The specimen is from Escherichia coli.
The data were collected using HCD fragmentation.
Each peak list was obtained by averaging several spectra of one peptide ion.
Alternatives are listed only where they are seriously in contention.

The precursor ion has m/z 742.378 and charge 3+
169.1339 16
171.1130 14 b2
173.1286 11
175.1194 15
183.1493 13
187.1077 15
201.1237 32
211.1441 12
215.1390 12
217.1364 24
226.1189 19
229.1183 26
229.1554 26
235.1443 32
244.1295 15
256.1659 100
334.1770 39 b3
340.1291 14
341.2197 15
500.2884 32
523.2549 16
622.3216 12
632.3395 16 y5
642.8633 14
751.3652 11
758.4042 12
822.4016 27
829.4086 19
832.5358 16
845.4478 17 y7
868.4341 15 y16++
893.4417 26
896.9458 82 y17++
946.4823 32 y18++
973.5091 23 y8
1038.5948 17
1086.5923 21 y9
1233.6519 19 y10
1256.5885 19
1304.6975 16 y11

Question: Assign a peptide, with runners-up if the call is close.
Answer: GLYVGGSTGEAFLQNVAEREK (0.99)

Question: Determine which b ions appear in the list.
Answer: b2 and b3.

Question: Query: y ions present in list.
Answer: y5, y7, y8, y9, y10, y11, y16, y17 and y18.

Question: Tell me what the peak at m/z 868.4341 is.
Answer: The ion y16++ gives the peak at m/z 868.4341; it corresponds to the last 16 residues (GSTGEAFLQNVAEREK), charge 2+.